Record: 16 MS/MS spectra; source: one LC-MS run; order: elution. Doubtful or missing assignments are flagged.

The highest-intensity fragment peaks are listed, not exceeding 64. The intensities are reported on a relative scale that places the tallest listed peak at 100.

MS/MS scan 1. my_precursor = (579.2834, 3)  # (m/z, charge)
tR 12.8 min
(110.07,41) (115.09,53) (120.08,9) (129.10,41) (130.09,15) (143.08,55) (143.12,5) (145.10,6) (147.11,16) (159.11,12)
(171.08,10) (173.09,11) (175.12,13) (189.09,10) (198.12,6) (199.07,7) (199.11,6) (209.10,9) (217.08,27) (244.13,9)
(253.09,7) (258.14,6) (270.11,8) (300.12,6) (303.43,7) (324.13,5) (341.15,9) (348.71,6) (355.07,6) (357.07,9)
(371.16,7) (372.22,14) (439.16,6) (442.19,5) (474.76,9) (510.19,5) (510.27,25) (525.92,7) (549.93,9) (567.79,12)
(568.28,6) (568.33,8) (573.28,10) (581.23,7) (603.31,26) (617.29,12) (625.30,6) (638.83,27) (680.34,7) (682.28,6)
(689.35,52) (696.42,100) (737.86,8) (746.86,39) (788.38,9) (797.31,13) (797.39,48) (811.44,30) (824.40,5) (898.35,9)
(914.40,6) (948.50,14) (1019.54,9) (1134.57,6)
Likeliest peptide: AATDTAADAHDPARPGAK
How sure: near certain, 99%
Mods: none
Calculated monoisotopic mass: 1734.8285 Da
Share of listed intensity explained: 80%
Protein match: Alpha-2-macroglobulin (A2M, Q7SIH1)
Peak labels:
110.07	imm H
115.09	a_2
129.10	y_1-H2O
130.09	y_1-NH3
143.08	b_2
145.10	internal AT-CO
147.11	y_1
173.09	internal AT
189.09	internal TD-CO
199.07	internal TD-H2O
209.10	internal AH
217.08	internal TD
244.13	b_3
253.09	internal HD
258.14	y_3-NH3
324.13	internal DAH
341.15	b_4-H2O
348.71	y_7++
372.22	y_4
439.16	internal DAHD
442.19	b_5-H2O
474.76	y_9++
510.27	y_10++
567.79	y_11++
573.28	p-H2O+++
603.31	y_12++
638.83	y_13++
680.34	y_14-H2O++
689.35	y_14++
696.42	y_7
737.86	y_15-H2O++
746.86	y_15++
788.38	y_16-H2O++
797.39	y_16++
811.44	y_8
948.50	y_9
1019.54	y_10
1134.57	y_11

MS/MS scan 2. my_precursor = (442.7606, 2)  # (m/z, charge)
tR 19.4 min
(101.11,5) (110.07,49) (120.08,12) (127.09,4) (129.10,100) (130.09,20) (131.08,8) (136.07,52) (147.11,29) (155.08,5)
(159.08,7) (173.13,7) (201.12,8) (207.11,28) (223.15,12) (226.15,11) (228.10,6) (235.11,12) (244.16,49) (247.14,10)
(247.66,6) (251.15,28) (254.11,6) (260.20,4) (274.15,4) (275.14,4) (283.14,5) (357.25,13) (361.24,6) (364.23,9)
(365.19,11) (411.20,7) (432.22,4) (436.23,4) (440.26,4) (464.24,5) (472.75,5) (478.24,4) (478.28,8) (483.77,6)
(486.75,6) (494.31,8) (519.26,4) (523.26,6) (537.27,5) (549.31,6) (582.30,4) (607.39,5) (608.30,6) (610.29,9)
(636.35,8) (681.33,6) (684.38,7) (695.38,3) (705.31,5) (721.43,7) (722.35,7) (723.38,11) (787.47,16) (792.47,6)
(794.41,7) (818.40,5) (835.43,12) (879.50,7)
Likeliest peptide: PGQQITLK
How sure: very likely, 90%
Mods: none
Calculated monoisotopic mass: 883.5127 Da
Share of listed intensity explained: 28%
Protein match: Complement C3 (C3, Q2UVX4)
Peak labels:
101.11	imm K
127.09	a_2
129.10	y_1-H2O
130.09	y_1-NH3
147.11	y_1
155.08	b_2
260.20	y_2
283.14	b_3
361.24	y_3
411.20	b_4
608.30	b_6-NH3
787.47	y_7

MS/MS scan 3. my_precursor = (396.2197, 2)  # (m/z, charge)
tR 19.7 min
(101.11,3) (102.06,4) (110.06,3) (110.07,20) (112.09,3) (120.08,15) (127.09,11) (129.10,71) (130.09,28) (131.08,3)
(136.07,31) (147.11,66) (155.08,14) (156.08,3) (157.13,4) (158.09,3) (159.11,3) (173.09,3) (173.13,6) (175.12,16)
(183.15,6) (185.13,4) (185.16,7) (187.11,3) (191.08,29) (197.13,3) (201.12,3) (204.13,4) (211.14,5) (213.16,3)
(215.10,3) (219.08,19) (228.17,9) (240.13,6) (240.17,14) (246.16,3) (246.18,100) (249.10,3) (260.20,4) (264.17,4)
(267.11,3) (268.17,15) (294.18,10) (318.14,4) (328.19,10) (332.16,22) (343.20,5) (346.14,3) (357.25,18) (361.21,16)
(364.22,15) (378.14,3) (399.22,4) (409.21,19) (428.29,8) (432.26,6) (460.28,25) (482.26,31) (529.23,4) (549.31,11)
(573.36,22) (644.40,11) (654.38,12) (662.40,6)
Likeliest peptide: M[+15.9949]AIVDVK
How sure: near certain, 99%
Mods: oxidation on M1
Calculated monoisotopic mass: 790.4259 Da
Share of listed intensity explained: 65%
Peak labels:
101.11	imm K
129.10	y_1-H2O
130.09	y_1-NH3
147.11	y_1
155.08	b_2-CH4SO
157.13	internal AI-CO
185.13	internal AI
185.16	internal IV-CO
187.11	internal VD-CO
191.08	a_2
213.16	internal IV
215.10	internal VD
219.08	b_2
228.17	y_2-H2O
246.18	y_2
268.17	b_3-CH4SO
328.19	internal IVD
332.16	b_3
343.20	y_3-H2O
361.21	y_3
364.22	p-CH4SO++
399.22	internal AIVD
460.28	y_4
482.26	b_5-CH4SO
573.36	y_5
644.40	y_6

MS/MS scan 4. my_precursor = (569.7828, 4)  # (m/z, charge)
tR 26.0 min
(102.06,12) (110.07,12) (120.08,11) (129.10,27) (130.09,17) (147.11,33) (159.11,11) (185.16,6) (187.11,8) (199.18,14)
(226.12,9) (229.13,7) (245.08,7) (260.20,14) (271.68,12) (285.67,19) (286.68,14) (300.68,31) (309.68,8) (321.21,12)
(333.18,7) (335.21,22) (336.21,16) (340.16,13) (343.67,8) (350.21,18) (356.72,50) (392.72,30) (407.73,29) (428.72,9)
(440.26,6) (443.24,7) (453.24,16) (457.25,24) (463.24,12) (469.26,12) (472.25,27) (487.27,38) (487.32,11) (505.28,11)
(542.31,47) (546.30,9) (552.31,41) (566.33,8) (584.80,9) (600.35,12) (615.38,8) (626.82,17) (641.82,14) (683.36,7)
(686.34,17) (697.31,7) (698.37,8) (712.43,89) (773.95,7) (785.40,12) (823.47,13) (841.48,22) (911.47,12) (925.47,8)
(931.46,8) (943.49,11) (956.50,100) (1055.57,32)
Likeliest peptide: RHTFSGVASVESSSGEAFHVGK
How sure: very likely, 90%
Mods: none
Calculated monoisotopic mass: 2275.0982 Da
Share of listed intensity explained: 17%
Protein match: Alpha-2-HS-glycoprotein (AHSG, P12763)
Peak labels:
102.06	imm E
110.07	imm H
120.08	imm F
129.10	y_1-H2O
130.09	y_1-NH3
147.11	y_1
187.11	y_2-NH3
343.67	b_6++
428.72	b_8++
440.26	y_4
463.24	b_9-H2O++
686.34	b_6
785.40	b_7
925.47	b_9-H2O
931.46	y_9

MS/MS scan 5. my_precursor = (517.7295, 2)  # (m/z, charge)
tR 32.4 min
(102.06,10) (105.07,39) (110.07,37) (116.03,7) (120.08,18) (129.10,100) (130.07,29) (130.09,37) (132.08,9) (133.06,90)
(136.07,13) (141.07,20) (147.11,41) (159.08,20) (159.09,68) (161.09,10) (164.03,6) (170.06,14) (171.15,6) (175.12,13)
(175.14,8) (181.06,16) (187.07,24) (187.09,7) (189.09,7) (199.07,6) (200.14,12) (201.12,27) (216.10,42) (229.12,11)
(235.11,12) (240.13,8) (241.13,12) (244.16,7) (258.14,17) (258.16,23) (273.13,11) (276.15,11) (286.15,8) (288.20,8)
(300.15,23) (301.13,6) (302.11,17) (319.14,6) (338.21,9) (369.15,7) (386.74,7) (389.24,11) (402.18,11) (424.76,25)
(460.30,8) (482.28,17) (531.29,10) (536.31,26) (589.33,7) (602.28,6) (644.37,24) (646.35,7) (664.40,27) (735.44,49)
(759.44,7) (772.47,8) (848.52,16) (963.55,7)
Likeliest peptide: TSDANINWN
How sure: likely, 70%
Peak labels:
116.03	y_1-NH3
133.06	y_1
159.09	imm W
161.09	a_2
189.09	b_2
301.13	y_2-H2O
302.11	y_2-NH3
319.14	y_2
602.28	b_6

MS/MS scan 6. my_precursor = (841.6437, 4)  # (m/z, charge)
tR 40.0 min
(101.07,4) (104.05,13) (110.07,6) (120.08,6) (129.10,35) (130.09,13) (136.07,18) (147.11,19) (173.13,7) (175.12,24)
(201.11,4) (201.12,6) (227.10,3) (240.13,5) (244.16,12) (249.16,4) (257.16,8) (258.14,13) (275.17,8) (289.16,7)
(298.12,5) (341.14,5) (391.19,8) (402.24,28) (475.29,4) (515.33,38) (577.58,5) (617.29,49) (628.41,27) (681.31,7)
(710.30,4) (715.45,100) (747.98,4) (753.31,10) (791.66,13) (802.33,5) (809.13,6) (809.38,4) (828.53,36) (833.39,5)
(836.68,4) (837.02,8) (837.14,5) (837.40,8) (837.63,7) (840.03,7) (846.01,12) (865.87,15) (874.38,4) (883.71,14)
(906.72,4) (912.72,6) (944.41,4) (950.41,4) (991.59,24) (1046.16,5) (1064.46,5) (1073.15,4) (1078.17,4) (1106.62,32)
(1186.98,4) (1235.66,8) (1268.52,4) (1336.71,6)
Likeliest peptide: VGTRC[+119.0041]C[+57.0215]TKPESERM[+15.9949]PC[+57.0215]TEDYLSLILNR
How sure: long shot, 30%
Peak labels:
104.05	imm M
129.10	a_2
136.07	imm Y
173.13	internal LS-CO
175.12	y_1
201.12	internal LS
227.10	internal PE
240.13	b_3-H2O
258.14	b_3
289.16	y_2
402.24	y_3
515.33	y_4
628.41	y_5
710.30	b_17+++
715.45	y_6
753.31	b_18+++
791.66	b_19+++
828.53	y_7
837.14	p-H2O++++
837.40	p-H2O++++ isotope
846.01	b_20+++
883.71	b_21+++
912.72	b_22+++
950.41	b_23+++
991.59	y_8
1106.62	y_9
1186.98	b_19++
1235.66	y_10
1268.52	b_20++
1336.71	y_11

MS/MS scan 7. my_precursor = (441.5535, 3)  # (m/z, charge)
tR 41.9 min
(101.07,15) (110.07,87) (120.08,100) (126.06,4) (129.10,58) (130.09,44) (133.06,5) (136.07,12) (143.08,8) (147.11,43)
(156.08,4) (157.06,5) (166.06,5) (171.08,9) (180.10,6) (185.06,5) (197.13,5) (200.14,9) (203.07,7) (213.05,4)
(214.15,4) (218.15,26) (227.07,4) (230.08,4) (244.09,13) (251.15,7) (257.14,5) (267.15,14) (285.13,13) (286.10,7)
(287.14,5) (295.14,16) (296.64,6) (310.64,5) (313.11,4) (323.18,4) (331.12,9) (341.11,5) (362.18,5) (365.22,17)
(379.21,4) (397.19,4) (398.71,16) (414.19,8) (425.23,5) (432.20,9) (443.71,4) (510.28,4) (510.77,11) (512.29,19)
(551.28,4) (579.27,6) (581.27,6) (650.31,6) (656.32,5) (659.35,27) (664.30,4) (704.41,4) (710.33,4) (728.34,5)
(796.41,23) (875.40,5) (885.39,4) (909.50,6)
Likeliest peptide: T[-18.0106]SDQIHFFFAK
How sure: toss-up, 45%
Also possible: TS[-18.0106]DQIHFFFAK (long shot, 25%); TSD[-18.0106]QIHFFFAK (long shot, 15%)
Peak labels (first sequence):
101.07	imm Q
110.07	imm H
120.08	imm F
129.10	y_1-H2O
130.09	y_1-NH3
143.08	a_2
147.11	y_1
171.08	b_2
185.06	internal SD-H2O
200.14	y_2-H2O
203.07	internal SD
218.15	y_2
244.09	internal DQ
251.15	internal IH
257.14	internal HF-CO
267.15	internal FF-CO
285.13	internal HF
286.10	b_3
295.14	internal FF
313.11	internal SDQ-H2O
331.12	internal SDQ
365.22	y_3
379.21	internal QIH
397.19	b_7-H2O++
398.71	y_6++
432.20	internal HFF
510.77	y_8-NH3++
512.29	y_4
579.27	internal HFFF
659.35	y_5
664.30	b_6
796.41	y_6
909.50	y_7

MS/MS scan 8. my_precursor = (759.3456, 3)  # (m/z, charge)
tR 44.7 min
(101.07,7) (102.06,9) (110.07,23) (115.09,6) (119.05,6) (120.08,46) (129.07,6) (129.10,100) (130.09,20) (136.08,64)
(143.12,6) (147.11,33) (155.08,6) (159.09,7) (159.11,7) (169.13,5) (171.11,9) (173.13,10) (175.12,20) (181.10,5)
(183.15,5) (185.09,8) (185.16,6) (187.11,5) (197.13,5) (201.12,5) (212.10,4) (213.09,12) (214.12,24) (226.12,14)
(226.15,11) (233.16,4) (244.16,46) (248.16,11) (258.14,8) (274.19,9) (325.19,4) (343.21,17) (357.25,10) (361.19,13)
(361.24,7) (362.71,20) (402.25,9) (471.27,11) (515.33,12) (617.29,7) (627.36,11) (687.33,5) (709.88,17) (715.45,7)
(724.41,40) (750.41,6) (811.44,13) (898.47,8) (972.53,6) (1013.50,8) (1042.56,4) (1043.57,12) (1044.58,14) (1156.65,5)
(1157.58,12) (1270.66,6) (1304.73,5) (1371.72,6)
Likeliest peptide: VGFEWNEDGAGTN[+0.9840]SSPGVQPAR
How sure: likely, 80%
Also possible: VGFEWN[+0.9840]EDGAGTNSSPGVQPAR (long shot, 5%)
Protein match: Pigment epithelium-derived factor (SERPINF1, Q95121)
Peak labels (first sequence):
101.07	imm Q
102.06	imm E
120.08	imm F
129.10	a_2
159.09	imm W
175.12	y_1
325.19	internal VQP
343.21	y_3
362.71	y_7++
471.27	y_4
627.36	y_6
724.41	y_7
811.44	y_8
898.47	y_9
1013.50	y_10

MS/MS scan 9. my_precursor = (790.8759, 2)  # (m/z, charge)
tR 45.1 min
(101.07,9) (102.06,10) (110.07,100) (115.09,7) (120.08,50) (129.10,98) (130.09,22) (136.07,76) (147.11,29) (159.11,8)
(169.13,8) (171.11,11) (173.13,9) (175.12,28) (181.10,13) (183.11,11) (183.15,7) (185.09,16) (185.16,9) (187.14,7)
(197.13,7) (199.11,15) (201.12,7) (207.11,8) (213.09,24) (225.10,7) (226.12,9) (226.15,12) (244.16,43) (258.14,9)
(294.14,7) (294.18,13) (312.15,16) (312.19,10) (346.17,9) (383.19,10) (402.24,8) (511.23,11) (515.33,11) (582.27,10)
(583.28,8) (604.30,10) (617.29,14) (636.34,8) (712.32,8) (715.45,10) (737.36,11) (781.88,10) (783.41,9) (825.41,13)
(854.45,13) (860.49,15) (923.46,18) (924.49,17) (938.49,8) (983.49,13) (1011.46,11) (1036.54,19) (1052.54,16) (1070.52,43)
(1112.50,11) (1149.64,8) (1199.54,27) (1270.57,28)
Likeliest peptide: N[-17.0265]LYHSEAFSINFR
How sure: likely, 70%
Peak labels:
102.06	imm E
110.07	imm H
120.08	imm F
136.07	imm Y
175.12	y_1
183.11	a_2
346.17	a_3
511.23	b_4
604.30	y_10++
636.34	y_5
783.41	y_6
854.45	y_7
983.49	y_8
1070.52	y_9

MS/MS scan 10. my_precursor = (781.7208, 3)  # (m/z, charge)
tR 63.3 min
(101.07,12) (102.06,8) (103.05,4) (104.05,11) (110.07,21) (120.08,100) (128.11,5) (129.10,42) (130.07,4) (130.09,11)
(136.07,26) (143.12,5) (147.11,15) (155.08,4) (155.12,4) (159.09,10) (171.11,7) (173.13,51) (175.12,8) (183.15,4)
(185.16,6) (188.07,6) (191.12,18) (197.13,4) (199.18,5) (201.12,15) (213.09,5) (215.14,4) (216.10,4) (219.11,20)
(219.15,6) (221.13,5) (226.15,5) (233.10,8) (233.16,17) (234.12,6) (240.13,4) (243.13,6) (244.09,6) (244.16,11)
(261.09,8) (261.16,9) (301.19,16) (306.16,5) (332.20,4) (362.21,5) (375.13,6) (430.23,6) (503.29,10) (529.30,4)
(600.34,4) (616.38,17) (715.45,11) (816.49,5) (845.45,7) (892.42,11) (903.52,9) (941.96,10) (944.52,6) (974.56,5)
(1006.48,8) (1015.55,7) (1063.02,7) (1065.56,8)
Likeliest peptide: AFLEVNEEGSEAAASTVISIAGR + a sodium ion in place of a proton (+21.982 Da) (site open)
How sure: very likely, 90%
Protein match: Antithrombin-III (SERPINC1, P41361)
Peak labels:
102.06	imm E
120.08	imm F
175.12	y_1
191.12	a_2
219.11	b_2
332.20	b_3
503.29	y_5
616.38	y_6
715.45	y_7
816.49	y_8
892.42	y_18++
903.52	y_9
941.96	y_19++
974.56	y_10
1006.48	y_20++
1063.02	y_21++

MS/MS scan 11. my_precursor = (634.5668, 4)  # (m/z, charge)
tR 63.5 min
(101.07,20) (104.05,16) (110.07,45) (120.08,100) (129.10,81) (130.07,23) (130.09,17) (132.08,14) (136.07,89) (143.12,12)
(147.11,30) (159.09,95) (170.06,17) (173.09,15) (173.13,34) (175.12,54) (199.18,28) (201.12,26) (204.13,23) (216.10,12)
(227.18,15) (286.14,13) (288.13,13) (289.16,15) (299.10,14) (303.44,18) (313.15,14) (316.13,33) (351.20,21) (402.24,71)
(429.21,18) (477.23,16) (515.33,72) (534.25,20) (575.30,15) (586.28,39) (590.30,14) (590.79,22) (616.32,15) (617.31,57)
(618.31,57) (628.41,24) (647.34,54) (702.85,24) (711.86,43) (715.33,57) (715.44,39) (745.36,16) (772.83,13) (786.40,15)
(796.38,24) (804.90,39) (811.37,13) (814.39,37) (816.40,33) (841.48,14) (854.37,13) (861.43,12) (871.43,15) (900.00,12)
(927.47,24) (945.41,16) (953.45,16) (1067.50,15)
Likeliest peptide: [+27.9949]-TVGGKEDVIWELLNHAQEHFGK
How sure: toss-up, 40%
Also possible: TVGGK[+27.9949]EDVIWELLNHAQEHFGK (long shot, 25%); T[+27.9949]VGGKEDVIWELLNHAQEHFGK (long shot, 5%)
Peak labels (first sequence):
101.07	imm Q
110.07	imm H
120.08	imm F
129.10	y_1-H2O
130.09	y_1-NH3
147.11	y_1
159.09	imm W
199.18	internal LL-CO
201.12	a_2
204.13	y_2
227.18	internal LL
286.14	b_3
288.13	internal WE-CO
316.13	internal WE
351.20	y_3
429.21	internal IWE
477.23	y_8++
534.25	y_9++
590.79	y_10++
647.34	y_11++
702.85	y_12-H2O++
711.86	y_12++
715.33	b_7
745.36	y_6
786.40	a_8
796.38	b_8-H2O
804.90	y_13++
814.39	b_8
816.40	y_7
861.43	y_14++
927.47	b_9
953.45	y_8
1067.50	y_9

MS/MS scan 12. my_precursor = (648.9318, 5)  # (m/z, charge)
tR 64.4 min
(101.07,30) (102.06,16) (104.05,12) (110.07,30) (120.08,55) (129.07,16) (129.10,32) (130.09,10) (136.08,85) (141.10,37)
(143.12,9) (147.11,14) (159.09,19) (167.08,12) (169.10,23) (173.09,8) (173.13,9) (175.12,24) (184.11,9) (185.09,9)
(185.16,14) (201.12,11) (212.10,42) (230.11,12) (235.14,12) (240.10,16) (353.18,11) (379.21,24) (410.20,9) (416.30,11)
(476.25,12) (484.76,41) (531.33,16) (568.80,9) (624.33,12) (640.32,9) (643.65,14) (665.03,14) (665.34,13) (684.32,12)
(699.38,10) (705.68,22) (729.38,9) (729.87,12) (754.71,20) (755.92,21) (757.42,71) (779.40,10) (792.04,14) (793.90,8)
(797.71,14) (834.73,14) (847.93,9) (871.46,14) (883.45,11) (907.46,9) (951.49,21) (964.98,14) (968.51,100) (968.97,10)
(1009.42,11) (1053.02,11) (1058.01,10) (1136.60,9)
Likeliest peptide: no reliable match

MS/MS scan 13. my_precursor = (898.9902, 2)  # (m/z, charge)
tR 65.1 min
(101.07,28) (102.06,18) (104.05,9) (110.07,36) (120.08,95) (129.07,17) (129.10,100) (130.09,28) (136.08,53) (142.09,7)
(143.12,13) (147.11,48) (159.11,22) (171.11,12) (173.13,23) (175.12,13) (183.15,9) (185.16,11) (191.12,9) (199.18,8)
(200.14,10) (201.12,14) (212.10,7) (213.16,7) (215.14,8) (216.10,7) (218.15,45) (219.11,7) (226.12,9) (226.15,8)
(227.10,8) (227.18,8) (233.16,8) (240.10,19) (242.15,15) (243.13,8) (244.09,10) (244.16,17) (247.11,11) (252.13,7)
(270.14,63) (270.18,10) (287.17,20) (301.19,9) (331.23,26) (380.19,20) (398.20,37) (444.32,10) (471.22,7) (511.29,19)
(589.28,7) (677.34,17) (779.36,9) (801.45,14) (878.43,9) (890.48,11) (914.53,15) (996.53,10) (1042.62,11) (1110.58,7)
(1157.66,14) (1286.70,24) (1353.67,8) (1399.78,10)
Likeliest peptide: [+27.9949]-LQQLEDKLNNELLAK
How sure: very likely, 85%
Mods: formylation on the N-terminus
Calculated monoisotopic mass: 1795.9680 Da
Share of listed intensity explained: 59%
Protein match: Alpha-1-antiproteinase (SERPINA1, P34955)
Peak labels:
101.07	imm Q
102.06	imm E
129.10	y_1-H2O
130.09	y_1-NH3
142.09	b_1
147.11	y_1
199.18	internal LL-CO
200.14	y_2-H2O
201.12	y_2-NH3
215.14	internal LE-CO
216.10	internal NE-CO
218.15	y_2
227.18	internal LL
242.15	a_2
243.13	internal LE
244.09	internal NE
252.13	b_2-H2O
270.14	b_2
331.23	y_3
380.19	b_3-H2O
398.20	b_3
444.32	y_4
471.22	internal LNNE
511.29	b_4
677.34	b_11++
801.45	y_7
890.48	p-NH3++
914.53	y_8
996.53	b_8
1042.62	y_9
1110.58	b_9
1157.66	y_10
1286.70	y_11
1353.67	b_11
1399.78	y_12

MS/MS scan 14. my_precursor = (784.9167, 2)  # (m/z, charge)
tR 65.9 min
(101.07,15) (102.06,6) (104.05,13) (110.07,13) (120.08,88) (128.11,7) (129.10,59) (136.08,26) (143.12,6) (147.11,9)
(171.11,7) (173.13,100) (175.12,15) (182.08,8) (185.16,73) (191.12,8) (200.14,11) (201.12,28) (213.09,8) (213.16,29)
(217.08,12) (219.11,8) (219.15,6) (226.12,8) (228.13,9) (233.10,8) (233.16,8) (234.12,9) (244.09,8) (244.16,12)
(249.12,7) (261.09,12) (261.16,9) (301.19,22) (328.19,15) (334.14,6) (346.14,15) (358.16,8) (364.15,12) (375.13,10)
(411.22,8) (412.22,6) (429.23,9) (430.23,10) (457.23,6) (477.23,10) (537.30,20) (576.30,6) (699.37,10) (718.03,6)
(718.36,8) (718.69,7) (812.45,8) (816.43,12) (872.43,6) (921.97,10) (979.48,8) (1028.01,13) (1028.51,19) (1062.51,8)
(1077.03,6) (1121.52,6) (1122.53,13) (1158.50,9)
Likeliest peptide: LVDTFLEDVKNLY
How sure: likely, 75%
Peak labels:
102.06	imm E
120.08	imm F
136.08	imm Y
182.08	y_1
185.16	a_2
213.16	b_2
328.19	b_3
346.14	internal DTF-H2O
358.16	internal LED
364.15	internal DTF
411.22	b_4-H2O
429.23	b_4
457.23	internal LEDV
477.23	internal DTFL
537.30	y_4
576.30	b_5

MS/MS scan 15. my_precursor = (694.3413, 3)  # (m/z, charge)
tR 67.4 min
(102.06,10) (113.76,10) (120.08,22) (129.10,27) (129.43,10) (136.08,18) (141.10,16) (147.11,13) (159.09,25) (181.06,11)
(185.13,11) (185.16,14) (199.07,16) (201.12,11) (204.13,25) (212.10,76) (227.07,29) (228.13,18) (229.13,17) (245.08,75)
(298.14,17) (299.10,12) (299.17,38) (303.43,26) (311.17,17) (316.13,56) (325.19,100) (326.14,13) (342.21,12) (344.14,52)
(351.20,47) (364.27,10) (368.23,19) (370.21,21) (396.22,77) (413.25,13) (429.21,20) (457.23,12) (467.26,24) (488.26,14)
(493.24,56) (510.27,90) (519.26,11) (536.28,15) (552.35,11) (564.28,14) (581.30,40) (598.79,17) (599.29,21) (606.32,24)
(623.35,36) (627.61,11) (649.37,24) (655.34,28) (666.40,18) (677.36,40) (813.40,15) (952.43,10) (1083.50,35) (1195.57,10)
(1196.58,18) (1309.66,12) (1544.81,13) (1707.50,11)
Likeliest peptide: EDVIWELLNH[+15.9949]AQEHFGK
How sure: likely, 70%
Peak labels:
102.06	a_1
120.08	imm F
129.10	y_1-H2O
147.11	y_1
159.09	imm W
204.13	y_2
227.07	b_2-H2O
245.08	b_2
326.14	b_3-H2O
344.14	b_3
351.20	y_3
429.21	internal IWE
457.23	b_4
488.26	y_4
598.79	y_10++
599.29	y_5-H2O
655.34	y_11++
952.43	y_8-NH3
1083.50	y_9
1196.58	y_10
1309.66	y_11

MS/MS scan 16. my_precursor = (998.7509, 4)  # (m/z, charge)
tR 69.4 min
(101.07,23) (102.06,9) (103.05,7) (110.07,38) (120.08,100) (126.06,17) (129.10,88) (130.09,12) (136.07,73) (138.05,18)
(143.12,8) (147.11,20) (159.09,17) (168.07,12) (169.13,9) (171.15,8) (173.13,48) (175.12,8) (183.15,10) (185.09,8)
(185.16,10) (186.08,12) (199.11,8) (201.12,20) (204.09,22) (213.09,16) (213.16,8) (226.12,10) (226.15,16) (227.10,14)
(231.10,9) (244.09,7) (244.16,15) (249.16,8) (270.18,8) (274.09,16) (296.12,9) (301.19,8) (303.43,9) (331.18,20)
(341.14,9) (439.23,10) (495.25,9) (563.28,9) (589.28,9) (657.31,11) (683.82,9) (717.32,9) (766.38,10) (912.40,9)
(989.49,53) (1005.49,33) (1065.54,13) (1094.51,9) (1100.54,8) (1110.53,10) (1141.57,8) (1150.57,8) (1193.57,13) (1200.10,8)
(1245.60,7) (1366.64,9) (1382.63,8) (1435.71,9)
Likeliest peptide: KYFPETWIW[+15.9949]DLVVVSSSGVHEVEVTVPDTITEWK
How sure: long shot, 25%
Peak labels:
102.06	imm E
110.07	imm H
120.08	imm F
129.10	y_1-H2O
130.09	y_1-NH3
136.07	imm Y
147.11	y_1
159.09	imm W
439.23	b_3
495.25	y_8++
563.28	y_4
657.31	internal PDTITE
766.38	b_6
989.49	y_8
1065.54	b_8
1100.54	y_20++
1141.57	y_21-NH3++
1382.63	b_10

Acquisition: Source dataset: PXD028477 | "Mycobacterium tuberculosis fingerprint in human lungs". Species listed for the study: Homo sapiens and Mycobacterium tuberculosis H37Rv. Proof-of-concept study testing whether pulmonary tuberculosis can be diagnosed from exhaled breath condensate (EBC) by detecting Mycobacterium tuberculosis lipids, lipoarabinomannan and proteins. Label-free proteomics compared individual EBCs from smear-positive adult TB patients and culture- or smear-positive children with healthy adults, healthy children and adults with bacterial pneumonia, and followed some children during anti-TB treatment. Sample conditions: material: exhaled breath condensate; extract: total protein, trypsin digest. The enzyme used for digestion was trypsin. Instrument = Q Exactive HF-X.